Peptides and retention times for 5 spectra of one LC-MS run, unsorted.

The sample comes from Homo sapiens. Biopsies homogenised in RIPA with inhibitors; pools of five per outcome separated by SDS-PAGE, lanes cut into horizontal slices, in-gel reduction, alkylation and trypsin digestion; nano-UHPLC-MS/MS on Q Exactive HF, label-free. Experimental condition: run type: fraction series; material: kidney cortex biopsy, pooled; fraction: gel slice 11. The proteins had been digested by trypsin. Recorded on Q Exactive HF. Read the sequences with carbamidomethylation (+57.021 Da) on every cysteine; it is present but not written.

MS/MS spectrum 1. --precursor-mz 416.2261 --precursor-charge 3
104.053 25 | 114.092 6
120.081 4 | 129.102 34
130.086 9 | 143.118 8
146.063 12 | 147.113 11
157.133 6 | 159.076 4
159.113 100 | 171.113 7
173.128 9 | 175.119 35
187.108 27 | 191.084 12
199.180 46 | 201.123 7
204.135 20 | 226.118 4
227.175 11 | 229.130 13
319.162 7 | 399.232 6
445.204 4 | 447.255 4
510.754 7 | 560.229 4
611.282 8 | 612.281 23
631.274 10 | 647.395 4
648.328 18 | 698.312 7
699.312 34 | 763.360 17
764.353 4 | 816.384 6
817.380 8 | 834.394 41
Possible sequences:
- ILSVADSNKDGK (99%)
Fragment ions: 147.11 y1, 204.14 y2, 319.16 y3, 447.26 y4, 648.33 y6, 763.36 y7, 834.39 y8, 510.75 y10++, 227.18 b2, 129.10 y1-H2O, 130.09 y1-NH3, 187.11 y2-NH3, 816.38 y8-H2O, 817.38 y8-NH3, 199.18 a2, 445.20 int(DSNK)
tR = 25.8 min

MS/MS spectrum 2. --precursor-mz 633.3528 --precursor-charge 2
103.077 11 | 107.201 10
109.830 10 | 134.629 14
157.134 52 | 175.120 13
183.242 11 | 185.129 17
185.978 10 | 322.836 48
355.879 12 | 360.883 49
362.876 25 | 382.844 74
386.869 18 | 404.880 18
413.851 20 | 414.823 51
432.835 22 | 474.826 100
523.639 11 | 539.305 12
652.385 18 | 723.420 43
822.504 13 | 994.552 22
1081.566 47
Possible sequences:
- ALSGDVALNIHR (99%)
Fragment ions: 175.12 y1, 539.31 y4, 652.39 y5, 723.42 y6, 822.50 y7, 994.55 y9, 1081.57 y10, 185.13 b2, 157.13 a2
tR = 93.8 min

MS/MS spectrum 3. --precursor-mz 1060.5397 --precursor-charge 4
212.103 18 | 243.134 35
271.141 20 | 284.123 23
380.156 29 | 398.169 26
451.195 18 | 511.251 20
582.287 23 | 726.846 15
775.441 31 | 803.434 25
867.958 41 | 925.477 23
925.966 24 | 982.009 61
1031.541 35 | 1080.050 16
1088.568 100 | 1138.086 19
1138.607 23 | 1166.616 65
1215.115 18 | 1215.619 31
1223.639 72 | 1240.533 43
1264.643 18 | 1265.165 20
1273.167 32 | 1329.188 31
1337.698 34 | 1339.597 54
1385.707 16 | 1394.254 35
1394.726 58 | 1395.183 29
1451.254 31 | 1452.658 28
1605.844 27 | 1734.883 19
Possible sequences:
- GGPADLAGLEDEDVIIEVNGVNVLDEPYEKVVDRIQSSGK (99%)
Fragment ions: 775.44 y7, 1605.84 y14, 803.43 y14++, 1734.88 y15, 867.96 y15++, 925.48 y16++, 982.01 y17++, 1031.54 y18++, 1088.57 y19++, 1138.09 y20++, 1166.62 y21++, 1223.64 y22++, 1273.17 y23++, 1337.70 y24++, 1394.25 y25++, 1394.73 y39+++, 212.10 b3, 398.17 b5, 511.25 b6, 582.29 b7, 1240.53 b13, 1339.60 b14, 1452.66 b15, 1080.05 y19-NH3++, 1215.12 y22-NH3++, 1264.64 y23-NH3++, 1329.19 y24-NH3++, 1385.71 y25-NH3++, 380.16 b5-H2O, 243.13 int(LE), 271.14 int(VNG), 284.12 int(PAD), 1215.62 y22-NH3++ iso1
tR = 71.0 min

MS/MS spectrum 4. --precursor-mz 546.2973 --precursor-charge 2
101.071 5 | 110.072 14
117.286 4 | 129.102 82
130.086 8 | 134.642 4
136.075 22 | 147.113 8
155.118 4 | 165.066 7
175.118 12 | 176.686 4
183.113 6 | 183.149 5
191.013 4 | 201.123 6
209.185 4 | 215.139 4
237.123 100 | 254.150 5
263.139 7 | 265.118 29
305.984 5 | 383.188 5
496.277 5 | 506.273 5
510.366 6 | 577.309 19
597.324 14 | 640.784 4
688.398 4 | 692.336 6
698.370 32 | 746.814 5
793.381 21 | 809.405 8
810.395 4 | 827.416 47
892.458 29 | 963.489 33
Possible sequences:
- KAVTDAIMSR (99%)
Fragment ions: 175.12 y1, 506.27 y4, 577.31 y5, 692.34 y6, 793.38 y7, 892.46 y8, 963.49 y9, 183.11 b2-NH3
tR = 30.9 min

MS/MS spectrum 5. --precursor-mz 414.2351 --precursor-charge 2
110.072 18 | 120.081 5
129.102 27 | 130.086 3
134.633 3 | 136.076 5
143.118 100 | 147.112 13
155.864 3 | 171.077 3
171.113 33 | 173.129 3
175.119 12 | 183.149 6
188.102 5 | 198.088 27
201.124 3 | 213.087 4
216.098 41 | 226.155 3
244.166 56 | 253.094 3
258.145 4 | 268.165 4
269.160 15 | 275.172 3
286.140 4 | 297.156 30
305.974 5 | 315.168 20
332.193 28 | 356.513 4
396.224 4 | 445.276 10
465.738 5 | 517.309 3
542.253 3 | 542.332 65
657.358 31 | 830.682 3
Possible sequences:
- AVDPLGQK (99%)
Fragment ions: 147.11 y1, 275.17 y2, 332.19 y3, 445.28 y4, 542.33 y5, 657.36 y6, 171.11 b2, 286.14 b3, 129.10 y1-H2O, 130.09 y1-NH3, 315.17 y3-NH3, 143.12 a2, 258.15 a3, 213.09 int(DP), 268.17 int(PLG), 396.22 int(PLGQ)
tR = 29.2 min